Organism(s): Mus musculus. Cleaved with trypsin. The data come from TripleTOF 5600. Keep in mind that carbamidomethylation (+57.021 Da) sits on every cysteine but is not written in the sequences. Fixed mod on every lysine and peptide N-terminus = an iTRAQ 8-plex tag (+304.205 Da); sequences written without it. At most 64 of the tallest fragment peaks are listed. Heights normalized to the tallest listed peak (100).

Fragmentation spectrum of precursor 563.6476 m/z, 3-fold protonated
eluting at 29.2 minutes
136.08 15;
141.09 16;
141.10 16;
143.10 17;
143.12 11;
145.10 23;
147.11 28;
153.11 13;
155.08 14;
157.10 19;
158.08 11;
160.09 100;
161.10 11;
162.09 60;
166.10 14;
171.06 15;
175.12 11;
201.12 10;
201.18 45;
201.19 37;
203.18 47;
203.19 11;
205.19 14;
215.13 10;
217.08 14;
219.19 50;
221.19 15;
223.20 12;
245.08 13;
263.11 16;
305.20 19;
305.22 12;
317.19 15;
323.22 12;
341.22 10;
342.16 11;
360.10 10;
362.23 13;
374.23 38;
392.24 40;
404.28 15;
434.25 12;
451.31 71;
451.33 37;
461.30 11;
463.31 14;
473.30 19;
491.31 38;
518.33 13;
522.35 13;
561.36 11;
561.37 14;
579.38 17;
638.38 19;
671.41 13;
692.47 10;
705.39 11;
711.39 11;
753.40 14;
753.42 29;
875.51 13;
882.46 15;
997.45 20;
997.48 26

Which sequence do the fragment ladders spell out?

With a charge of 3+, the precursor at m/z 563.6476 amounts to 1687.921 Da as a neutral molecule.

y series, read from the C-terminus, beginning at water plus a proton (19.018):
y1 451.31: +432.29 = K(+304.21)
y2 579.38: +128.07 = Q
y3 692.47: +113.09 = L/I
From the final y ion to the whole peptide (MH+): 996.46 = a gap of unknown composition

Start at 1.007 (a proton) and follow the b series from the N-terminus:
b1 392.24: +391.23 = S with the terminal +304.21
b2 491.31: +99.07 = V
b3 638.38: +147.07 = F
b4 753.42: +115.04 = D
b5 882.46: +129.04 = E
b6 997.48: +115.02 = D
Last b ion to whole peptide (MH+, less water): 673.44 = a gap of unknown composition

The peptide in the match is SVFDEDLQK, at 1687.924 Da by calculation. The ladders do not distinguish L from I.

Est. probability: 0.99
Peak identities: y1 +K = 451.31 | y2 +Q = 579.38 | y3 +L = 692.47 | b1 +S = 392.24 | b2 +V = 491.31 | b3 +F = 638.38 | b4 +D = 753.42 | b5 +E = 882.46 | b6 +D = 997.48 | y2-18 = 561.37 | b2-18 = 473.30 | a2 = 463.31 | internal DED = 360.10